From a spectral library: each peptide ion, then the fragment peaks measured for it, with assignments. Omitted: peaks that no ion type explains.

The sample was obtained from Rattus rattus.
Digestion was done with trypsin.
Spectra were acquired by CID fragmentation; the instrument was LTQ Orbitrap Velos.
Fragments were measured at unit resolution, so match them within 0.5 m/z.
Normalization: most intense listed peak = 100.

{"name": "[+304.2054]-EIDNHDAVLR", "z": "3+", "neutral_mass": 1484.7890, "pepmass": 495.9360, "mz": [158.15, 175.12, 288.31, 355.71, 412.76, 434.44, 435.36, 457.38, 458.37, 459.43, 514.90, 526.97, 547.37, 548.46, 550.29, 556.36, 573.38, 574.36, 599.93, 634.42, 662.45, 663.49, 710.43, 776.47, 777.44], "I": [7, 15, 12, 19, 35, 77, 16, 14, 64, 19, 35, 30, 20, 7, 12, 7, 100, 30, 15, 16, 76, 20, 10, 34, 8], "label": ["y1-17", "y1", "y2", "y6^2", "y7^2", "b1", "b1 M+1", "b5^2", "y4", "y4 M+1", "b6^2", "y9^2", "b2", "b2 M+1", "b7^2", "y5-17", "y5", "y5 M+1", "b8^2", "a3", "b3", "b3 M+1", "y6", "b4", "b4 M+1"]}
How sure: firm

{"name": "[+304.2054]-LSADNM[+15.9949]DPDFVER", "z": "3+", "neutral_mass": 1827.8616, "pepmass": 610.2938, "mz": [175.16, 304.25, 381.88, 403.29, 404.31, 418.37, 419.33, 476.76, 477.43, 505.34, 506.42, 525.46, 534.27, 550.32, 551.31, 576.46, 665.39, 666.55, 691.47, 692.52, 762.48, 805.48, 877.48, 878.59, 952.51, 1067.65, 1068.58], "I": [7, 21, 19, 33, 6, 79, 9, 25, 8, 18, 3, 14, 10, 18, 6, 21, 15, 5, 11, 3, 100, 16, 36, 17, 3, 12, 6], "label": ["y1", "y2", "y6^2", "y3", "y3 M+1", "b1", "b1 M+1", "b6^2", "a2", "b2", "b2 M+1", "b7-18^2", "b7^2", "y4", "y4 M+1", "b3", "y5", "y5 M+1", "b4", "b4 M+1", "y6", "b5", "y7", "y7 M+1", "b6", "b7", "b7 M+1"]}
How sure: firm

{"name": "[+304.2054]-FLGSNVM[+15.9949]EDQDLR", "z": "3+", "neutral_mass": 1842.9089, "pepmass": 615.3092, "mz": [175.14, 288.28, 403.37, 404.43, 424.36, 452.46, 453.38, 461.96, 511.43, 514.30, 526.52, 531.24, 532.26, 535.41, 565.38, 566.39, 622.44, 623.42, 646.37, 647.37, 691.47, 697.02, 709.37, 710.50, 775.43, 776.43, 779.15, 823.53, 824.54, 835.73, 904.51, 922.47, 923.48, 1021.47, 1069.60, 1070.54], "I": [3, 26, 19, 3, 2, 39, 13, 100, 21, 3, 17, 13, 3, 25, 27, 7, 11, 4, 30, 10, 3, 5, 9, 3, 56, 22, 18, 41, 19, 12, 15, 85, 42, 4, 6, 3], "label": ["y1", "y2", "y3", "y3 M+1", "a1", "b1", "b1 M+1", "y7^2 or b6^2", "y8^2", "y4-17", "b7-18^2", "y4", "y4 M+1", "b7^2", "b2", "b2 M+1", "b3", "b3 M+1", "y5", "y5 M+1", "b4-18", "y12^2", "b4", "b4 M+1", "y6", "y6 M+1", "b11^2", "b5", "b5 M+1", "b12^2", "b6-18 or y7-18", "y7", "y7 M+1", "y8", "b7", "b7 M+1"]}
How sure: firm

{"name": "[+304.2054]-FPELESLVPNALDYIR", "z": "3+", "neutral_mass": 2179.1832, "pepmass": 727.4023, "mz": [451.38, 452.29, 453.28, 481.47, 530.88, 560.99, 566.25, 567.40, 610.57, 678.38, 679.42, 680.48, 750.55, 791.62, 920.60, 921.61, 961.58, 962.58, 989.60, 990.62, 1003.60, 1007.61, 1008.57, 1060.65, 1061.65, 1120.69, 1121.67, 1219.68, 1220.72], "I": [7, 11, 2, 26, 8, 23, 10, 3, 52, 4, 5, 2, 4, 3, 4, 1, 100, 59, 22, 9, 11, 7, 2, 10, 6, 15, 7, 19, 9], "label": ["y3", "b1", "b1 M+1", "y8^2", "y9^2", "b7^2", "y4", "y4 M+1", "b8^2", "b3", "y5", "y5 M+1", "y6", "b4", "b5", "b5 M+1", "y8", "y8 M+1", "b6-18", "b6-18 M+1", "b15^2", "b6", "b6 M+1", "y9", "y9 M+1", "b7", "b7 M+1", "b8", "b8 M+1"]}
How sure: firm

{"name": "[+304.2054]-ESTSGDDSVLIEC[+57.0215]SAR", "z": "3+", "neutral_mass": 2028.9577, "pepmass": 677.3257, "mz": [246.22, 333.31, 434.31, 493.20, 494.24, 503.31, 521.29, 542.46, 582.89, 622.27, 623.29, 648.49, 735.39, 736.45, 766.44, 830.53, 848.52, 881.52, 893.05, 947.69, 1065.59, 1066.57, 1083.55, 1182.54, 1183.55, 1295.72, 1296.86, 1408.80, 1409.77], "I": [24, 11, 24, 54, 10, 2, 5, 4, 18, 100, 21, 10, 71, 21, 2, 4, 46, 4, 4, 2, 9, 5, 2, 14, 13, 8, 3, 3, 2], "label": ["y2", "y3", "b1", "y4", "y4 M+1", "b2-18", "b2", "b8^2", "b9-18^2", "y5", "y5 M+1", "b10^2", "y6", "y6 M+1", "b5", "y7-18", "y7", "b6", "b14^2", "y8", "b8-18", "b8-18 M+1", "b8", "b9", "b9 M+1", "b10", "b10 M+1", "b11", "b11 M+1"]}
How sure: firm